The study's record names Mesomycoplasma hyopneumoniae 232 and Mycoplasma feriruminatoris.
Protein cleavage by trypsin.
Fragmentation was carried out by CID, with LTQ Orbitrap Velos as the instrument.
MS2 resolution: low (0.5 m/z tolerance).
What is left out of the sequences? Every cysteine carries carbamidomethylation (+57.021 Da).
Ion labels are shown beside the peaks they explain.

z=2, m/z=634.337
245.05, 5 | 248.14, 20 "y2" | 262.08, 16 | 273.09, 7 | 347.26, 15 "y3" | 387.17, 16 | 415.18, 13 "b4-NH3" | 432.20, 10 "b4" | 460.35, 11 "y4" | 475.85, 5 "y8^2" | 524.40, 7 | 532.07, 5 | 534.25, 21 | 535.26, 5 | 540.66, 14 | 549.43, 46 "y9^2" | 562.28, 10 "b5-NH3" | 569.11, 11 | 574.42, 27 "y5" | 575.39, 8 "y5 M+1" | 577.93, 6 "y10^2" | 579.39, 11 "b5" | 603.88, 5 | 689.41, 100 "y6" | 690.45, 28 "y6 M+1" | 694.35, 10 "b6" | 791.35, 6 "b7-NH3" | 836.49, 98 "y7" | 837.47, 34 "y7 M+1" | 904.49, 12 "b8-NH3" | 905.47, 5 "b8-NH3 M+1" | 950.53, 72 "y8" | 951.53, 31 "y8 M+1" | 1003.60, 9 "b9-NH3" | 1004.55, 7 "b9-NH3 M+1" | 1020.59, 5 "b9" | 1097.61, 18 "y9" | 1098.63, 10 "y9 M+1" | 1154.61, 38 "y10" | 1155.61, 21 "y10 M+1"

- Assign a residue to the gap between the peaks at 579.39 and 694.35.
  Delta = 114.96; match: aspartate (D) (residue mass 115.03).

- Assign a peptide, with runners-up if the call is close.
  IGFNFDNLVTK (0.99)

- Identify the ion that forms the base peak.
  m/z: 689.41 | Ion: y6 | Description: the last 6 residues (DNLVTK), charge 1+

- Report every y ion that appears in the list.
  y2, y3, y4, y5, y6, y7, y8, y9 and y10.